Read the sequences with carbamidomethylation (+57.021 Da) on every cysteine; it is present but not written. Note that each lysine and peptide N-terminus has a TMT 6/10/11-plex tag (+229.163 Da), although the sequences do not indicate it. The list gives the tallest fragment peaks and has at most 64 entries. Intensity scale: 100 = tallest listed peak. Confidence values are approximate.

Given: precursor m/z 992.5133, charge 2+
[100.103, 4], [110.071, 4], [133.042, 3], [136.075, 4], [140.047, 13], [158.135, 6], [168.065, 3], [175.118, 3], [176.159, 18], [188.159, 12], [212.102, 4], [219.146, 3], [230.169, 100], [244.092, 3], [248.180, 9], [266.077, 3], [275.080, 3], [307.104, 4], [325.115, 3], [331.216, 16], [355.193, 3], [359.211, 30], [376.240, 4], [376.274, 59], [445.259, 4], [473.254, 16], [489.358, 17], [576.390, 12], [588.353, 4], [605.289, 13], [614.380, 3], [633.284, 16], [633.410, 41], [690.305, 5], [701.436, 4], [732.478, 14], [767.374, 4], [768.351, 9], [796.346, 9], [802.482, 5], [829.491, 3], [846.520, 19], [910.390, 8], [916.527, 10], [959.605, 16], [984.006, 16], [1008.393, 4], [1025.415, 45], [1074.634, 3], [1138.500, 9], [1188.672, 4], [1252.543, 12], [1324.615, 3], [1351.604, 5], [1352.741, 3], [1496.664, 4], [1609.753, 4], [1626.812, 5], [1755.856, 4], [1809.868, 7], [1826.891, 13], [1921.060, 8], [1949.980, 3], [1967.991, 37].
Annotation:
mz,ion
133.042,immonium C(cam)
136.075,immonium Y
230.169,intact tag
275.080,internal-NC
331.216,a1
359.211,b1
376.274,y1
445.259,a2
473.254,b2
489.358,y2
576.390,y3
605.289,a3
633.284,b3
633.410,y4
732.478,y5
768.351,a4
796.346,b4
829.491,y6-NH3
846.520,y6
910.390,b5
959.605,y7
984.006,precursor-NH3(2+)
1008.393,b6-NH3
1025.415,b6
1074.634,y8
1138.500,b7
1188.672,y9
1252.543,b8
1351.604,b9
Best hit: ENCYNDINVGSLK (confidence 99%)
Calculated monoisotopic mass: 1983.0137 Da
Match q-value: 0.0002
Protein: Coronin (NEMVEDRAFT_v1g157985, A7RFP3)
Residues: 20-32
Precursor neutral mass: 1983.012 Da
Residues the ladder does not order: none

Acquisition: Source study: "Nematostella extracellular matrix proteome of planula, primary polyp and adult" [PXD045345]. The sample comes from Nematostella vectensis. Experimental condition: material: decellularized mesoglea (extracellular matrix). Enzyme used for proteolysis: trypsin. Instrument = Q Exactive.